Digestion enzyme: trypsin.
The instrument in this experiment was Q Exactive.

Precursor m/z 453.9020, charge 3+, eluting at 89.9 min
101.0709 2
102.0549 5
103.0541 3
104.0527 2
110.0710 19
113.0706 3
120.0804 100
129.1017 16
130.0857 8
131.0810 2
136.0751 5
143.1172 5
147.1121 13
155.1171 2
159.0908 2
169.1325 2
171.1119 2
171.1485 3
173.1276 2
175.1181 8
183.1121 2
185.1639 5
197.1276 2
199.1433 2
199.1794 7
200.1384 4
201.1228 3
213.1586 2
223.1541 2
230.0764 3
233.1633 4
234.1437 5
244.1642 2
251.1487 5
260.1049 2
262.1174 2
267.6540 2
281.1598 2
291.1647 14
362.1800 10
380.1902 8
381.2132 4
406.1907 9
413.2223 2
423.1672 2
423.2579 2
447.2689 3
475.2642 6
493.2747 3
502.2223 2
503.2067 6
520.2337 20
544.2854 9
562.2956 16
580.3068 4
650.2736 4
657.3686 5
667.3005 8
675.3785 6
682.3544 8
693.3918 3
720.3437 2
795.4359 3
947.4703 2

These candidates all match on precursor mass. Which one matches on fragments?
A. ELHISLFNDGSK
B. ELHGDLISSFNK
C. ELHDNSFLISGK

Candidate A. Ion types: b and y; matched: 10 for A, 3 for B and 3 for C.

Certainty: confident, 99%
Fragment ions:
  147.1121 y1
  234.1437 y2
  291.1647 y3
  406.1907 y4
  520.2337 y5
  667.3005 y6
  380.1902 b3
  493.2747 b4
  580.3068 b5
  693.3918 b6
  129.1017 y1-H2O
  130.0857 y1-NH3
  502.2223 y5-H2O
  503.2067 y5-NH3
  650.2736 y6-NH3
  362.1800 b3-H2O
  475.2642 b4-H2O
  562.2956 b5-H2O
  675.3785 b6-H2O
  102.0549 a1
  173.1276 int IS-CO
  183.1121 int IS-H2O
  201.1228 int IS
  223.1541 int LH-CO
  230.0764 int ND
  251.1487 int LH
  262.1174 int FN
  110.0710 H immonium
  120.0804 F immonium